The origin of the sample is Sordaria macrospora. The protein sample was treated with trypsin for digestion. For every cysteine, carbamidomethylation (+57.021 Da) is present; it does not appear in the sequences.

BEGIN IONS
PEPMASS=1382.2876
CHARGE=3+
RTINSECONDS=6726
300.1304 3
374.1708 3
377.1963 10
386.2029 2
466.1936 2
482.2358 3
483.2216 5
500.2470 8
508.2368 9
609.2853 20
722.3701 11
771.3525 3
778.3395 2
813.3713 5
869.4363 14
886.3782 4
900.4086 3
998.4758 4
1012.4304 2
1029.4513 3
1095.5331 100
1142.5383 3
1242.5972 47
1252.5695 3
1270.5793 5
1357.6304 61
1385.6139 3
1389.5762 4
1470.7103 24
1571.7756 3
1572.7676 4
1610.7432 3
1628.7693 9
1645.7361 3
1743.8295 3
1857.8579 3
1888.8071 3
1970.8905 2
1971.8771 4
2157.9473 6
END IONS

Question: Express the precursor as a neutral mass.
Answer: 4143.841 Da [(m/z − 1.00728) × 3].

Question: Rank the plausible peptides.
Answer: {"SLGQNPSESELQDM[+15.9949]INEVDADNNGTIDFPEFLTMMAR": 0.99}

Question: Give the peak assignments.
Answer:
300.1304 → int GQN
374.1708 → int FPE
377.1963 → y3
386.2029 → b4
482.2358 → b5-18
483.2216 → b5-17
500.2470 → b5
508.2368 → y4
609.2853 → y5
722.3701 → y6
813.3713 → b8
869.4363 → y7
900.4086 → b9
998.4758 → y8
1012.4304 → b10-17
1029.4513 → b10
1095.5331 → y9
1142.5383 → b11
1242.5972 → y10
1252.5695 → b12-18
1270.5793 → b12
1357.6304 → y11
1385.6139 → b13
1470.7103 → y12
1571.7756 → y13
1572.7676 → y13 isotope
1610.7432 → y14-18
1628.7693 → y14
1645.7361 → b15
1888.8071 → b17
1970.8905 → b18-17
1971.8771 → y17
2157.9473 → y19